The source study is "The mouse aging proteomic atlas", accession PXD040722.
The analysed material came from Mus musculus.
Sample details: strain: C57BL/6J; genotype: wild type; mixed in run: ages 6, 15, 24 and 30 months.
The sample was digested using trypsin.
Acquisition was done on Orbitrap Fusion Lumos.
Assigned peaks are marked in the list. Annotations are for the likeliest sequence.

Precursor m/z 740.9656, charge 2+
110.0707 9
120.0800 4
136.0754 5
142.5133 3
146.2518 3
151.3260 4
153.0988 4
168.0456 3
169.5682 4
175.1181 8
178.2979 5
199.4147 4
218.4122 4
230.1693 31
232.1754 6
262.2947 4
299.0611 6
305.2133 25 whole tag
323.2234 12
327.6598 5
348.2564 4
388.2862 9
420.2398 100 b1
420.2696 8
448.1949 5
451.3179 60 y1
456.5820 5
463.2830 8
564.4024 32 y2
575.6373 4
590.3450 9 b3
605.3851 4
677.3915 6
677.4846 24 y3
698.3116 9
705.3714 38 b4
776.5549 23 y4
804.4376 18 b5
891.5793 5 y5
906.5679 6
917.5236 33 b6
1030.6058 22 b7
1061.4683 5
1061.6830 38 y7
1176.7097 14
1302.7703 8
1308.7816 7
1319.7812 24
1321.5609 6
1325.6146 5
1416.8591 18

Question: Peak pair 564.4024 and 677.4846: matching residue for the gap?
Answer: Spacing 113.0822 -> leucine or isoleucine (L/I), residue mass 113.0841.

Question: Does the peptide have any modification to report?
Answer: Yes; a TMTpro tag on the N-terminus, deamidation on N1 and a TMTpro tag on K8.

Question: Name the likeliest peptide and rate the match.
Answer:
1. [TMTpro]-N[Deamidated]GLDVLLK[TMTpro], probability 99%

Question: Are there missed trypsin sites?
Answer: Missed sites: 0.

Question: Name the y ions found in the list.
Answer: y1, y2, y3, y4, y5 and y7.

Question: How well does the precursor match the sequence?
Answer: Error +0.6 ppm vs. calculated m/z 740.9652.